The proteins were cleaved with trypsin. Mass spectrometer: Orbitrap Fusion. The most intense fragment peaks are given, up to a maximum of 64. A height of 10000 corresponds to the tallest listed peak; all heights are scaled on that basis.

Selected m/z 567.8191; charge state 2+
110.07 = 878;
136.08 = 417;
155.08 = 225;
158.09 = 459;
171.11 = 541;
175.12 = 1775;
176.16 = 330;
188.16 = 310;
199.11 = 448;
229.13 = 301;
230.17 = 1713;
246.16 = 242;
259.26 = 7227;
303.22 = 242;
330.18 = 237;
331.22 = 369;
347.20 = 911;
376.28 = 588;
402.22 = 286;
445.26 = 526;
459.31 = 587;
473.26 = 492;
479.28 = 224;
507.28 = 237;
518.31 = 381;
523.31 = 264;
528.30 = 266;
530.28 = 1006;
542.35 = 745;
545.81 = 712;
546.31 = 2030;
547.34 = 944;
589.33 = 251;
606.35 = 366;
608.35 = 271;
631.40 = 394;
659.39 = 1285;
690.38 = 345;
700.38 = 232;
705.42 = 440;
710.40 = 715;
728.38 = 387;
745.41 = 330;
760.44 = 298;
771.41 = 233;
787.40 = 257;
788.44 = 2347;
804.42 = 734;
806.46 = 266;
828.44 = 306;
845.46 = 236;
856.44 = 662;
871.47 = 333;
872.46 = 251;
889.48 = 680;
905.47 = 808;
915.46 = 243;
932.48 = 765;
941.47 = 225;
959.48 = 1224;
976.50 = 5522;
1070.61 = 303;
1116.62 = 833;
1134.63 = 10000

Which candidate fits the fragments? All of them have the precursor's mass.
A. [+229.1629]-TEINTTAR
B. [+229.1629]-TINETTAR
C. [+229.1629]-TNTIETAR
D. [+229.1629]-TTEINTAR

C, that is, [+229.1629]-TNTIETAR. b and y ions matched: 7 for A, 7 for B, 12 for C and 7 for D.

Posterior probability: 99%
Peak identities:
175.12 y1 +R
246.16 y2 +A
347.20 y3 +T
589.33 y5 +IE
690.38 y6 +T
804.42 y7 +N
331.22 b1 +[+229.1629]-T
445.26 b2 +N
546.31 b3 +T
659.39 b4 +I
788.44 b5 +E
889.48 b6 +T
158.09 y1-NH3
229.13 y2-NH3
330.18 y3-NH3
787.40 y7-NH3
528.30 b3-H2O
771.41 b5-NH3
871.47 b6-H2O
872.46 b6-NH3
303.22 a1
518.31 a3
631.40 a4
760.44 a5
1134.63 precursor
230.17 intact tag